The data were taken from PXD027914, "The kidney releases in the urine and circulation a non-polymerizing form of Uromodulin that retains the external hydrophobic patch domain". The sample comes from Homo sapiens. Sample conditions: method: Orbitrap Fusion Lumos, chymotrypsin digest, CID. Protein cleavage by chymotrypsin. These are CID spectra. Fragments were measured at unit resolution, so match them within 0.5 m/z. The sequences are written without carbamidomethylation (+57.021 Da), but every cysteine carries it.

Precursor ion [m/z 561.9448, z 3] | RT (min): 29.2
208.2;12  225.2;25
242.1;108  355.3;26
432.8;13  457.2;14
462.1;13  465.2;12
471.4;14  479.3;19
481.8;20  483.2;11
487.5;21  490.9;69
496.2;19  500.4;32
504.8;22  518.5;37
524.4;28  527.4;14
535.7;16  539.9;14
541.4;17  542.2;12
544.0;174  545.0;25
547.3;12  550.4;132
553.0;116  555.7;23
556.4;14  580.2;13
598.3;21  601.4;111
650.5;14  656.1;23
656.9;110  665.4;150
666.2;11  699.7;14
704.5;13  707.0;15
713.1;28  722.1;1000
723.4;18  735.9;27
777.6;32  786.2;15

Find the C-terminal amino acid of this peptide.
Phenylalanine (F)

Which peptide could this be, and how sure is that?
LQLQDSPQGHGNSRF
Posterior probability: 0.99

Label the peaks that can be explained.
500.4: y9(2+) | 601.4: y11(2+) +DS | 665.4: y12(2+) +Q | 722.1: y13(2+) +L | 481.8: y13(3+) | 524.4: y14(3+) +Q | 242.1: b2 +LQ | 355.3: b3 +L | 598.3: b5 +QD | 553.0: b10(2+) | 225.2: b2-NH3 | 544.0: y10(2+) or b10-H2O(2+)

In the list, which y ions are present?
y9, y11, y12, y13 and y14.

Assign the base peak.
At m/z 722.1 the ion is y13(2+), which denotes the last 13 residues (LQDSPQGHGNSRF), charge 2+.

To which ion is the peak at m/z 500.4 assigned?
The ion y9(2+) accounts for m/z 500.4: the last 9 residues (PQGHGNSRF), charge 2+.